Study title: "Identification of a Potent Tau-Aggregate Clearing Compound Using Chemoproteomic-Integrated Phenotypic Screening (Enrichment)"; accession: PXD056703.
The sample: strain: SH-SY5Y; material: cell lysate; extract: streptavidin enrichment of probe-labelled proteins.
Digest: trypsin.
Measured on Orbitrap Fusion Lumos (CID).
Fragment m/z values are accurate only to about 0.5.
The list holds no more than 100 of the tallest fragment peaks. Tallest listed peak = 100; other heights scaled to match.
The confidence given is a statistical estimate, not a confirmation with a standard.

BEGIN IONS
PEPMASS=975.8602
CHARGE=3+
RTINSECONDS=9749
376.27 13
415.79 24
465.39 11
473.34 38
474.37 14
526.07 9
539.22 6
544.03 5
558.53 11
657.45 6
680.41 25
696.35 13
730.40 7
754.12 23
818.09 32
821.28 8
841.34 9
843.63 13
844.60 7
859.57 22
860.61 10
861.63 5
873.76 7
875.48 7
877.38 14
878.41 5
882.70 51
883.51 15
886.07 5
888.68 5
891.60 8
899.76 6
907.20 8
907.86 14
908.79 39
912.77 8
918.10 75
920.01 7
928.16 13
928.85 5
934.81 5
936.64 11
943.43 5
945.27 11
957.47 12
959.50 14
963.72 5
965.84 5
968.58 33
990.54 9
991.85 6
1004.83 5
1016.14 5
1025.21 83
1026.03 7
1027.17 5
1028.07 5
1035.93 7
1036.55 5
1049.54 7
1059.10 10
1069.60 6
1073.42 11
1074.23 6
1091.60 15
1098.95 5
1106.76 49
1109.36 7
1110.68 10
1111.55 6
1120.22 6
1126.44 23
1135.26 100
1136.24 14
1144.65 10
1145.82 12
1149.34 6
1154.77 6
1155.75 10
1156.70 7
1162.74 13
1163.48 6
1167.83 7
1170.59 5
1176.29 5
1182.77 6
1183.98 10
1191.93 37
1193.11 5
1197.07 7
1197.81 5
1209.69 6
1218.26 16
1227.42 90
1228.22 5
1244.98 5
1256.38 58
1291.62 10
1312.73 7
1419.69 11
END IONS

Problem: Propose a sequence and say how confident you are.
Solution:
#1 ETAIELGYLTAEQFDEWVK[+229.1629]PK[+229.1629]	99%

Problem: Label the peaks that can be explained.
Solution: [(376.27, "y(1)"), (473.34, "y(2)"), (415.79, "y(3)++"), (465.39, "y(4)++"), (558.53, "y(5)++"), (1244.98, "y(6)"), (680.41, "y(7)++"), (754.12, "y(8)++"), (818.09, "y(9)++"), (882.70, "y(10)++"), (918.10, "y(11)++"), (968.58, "y(12)++"), (1025.21, "y(13)++"), (1106.76, "y(14)++"), (1135.26, "y(15)++"), (1191.93, "y(16)++"), (1256.38, "y(17)++"), (1312.73, "y(18)++"), (657.45, "b(6)"), (877.38, "b(8)"), (990.54, "b(9)"), (1091.60, "b(10)"), (1162.74, "b(11)"), (1291.62, "b(12)"), (1419.69, "b(13)"), (841.34, "b(15)++"), (1227.42, "b(19)++"), (696.35, "b(7)-H2O"), (859.57, "b(8)-H2O"), (1144.65, "b(11)-H2O"), (1218.26, "b(19)-H2O++"), (474.37, "y(2) isotope"), (860.61, "b(8)-H2O isotope"), (878.41, "b(8) isotope")]

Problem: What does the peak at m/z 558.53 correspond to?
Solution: That peak, m/z 558.53, is y(5)++: the last 5 residues (WVKPK), charge 2+.

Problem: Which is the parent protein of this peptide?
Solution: Fumarate hydratase, mitochondrial (FH, P07954), residues 484 to 504.